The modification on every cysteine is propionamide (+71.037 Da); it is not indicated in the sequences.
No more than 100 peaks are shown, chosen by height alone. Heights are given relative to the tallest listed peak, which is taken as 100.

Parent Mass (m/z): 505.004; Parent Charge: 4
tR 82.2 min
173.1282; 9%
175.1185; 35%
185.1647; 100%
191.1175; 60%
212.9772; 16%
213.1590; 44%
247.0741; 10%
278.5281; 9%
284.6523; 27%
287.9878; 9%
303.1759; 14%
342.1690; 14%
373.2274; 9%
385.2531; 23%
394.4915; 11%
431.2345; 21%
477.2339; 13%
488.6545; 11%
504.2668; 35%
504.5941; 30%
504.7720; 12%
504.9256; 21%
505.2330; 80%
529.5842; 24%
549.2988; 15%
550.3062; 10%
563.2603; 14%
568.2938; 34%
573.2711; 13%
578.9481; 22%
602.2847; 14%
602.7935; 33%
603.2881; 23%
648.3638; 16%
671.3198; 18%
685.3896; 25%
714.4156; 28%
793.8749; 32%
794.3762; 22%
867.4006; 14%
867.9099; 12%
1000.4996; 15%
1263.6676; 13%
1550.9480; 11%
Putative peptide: LVAFGTSHGFGLFDHQQR, 99%
PTMs: none | Elemental formula: C92H133N27O25 | Theoretical neutral mass: 2015.9966 Da | Share of listed intensity explained: 45% | Bond coverage: 10 of 17 | Species: Bos taurus | Order taken from the database: L1-V2, G5-S7, G9-F10, G11-D14
Fragment ions: 175.1185 -> y1 | 303.1759 -> y2 | 431.2345 -> y3 | 568.2938 -> y4 | 284.6523 -> y4^2 | 1000.4996 -> y8 | 602.7935 -> y10^2 | 671.3198 -> y11^2 | 793.8749 -> y14^2 | 529.5842 -> y14^3 | 867.4006 -> y15^2 | 602.2847 -> y16^3 | 213.1590 -> b2 | 185.1647 -> a2 | 794.3762 -> y14^2 isotope | 867.9099 -> y15^2 isotope

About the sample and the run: The sample under study is from Bos taurus. Experimental condition: strain: German Holstein; material: kidney cortex and medulla; medium: total mixed ration, 15% crude protein. The digest was prepared with trypsin. What were the spectra measured on? Q Exactive HF.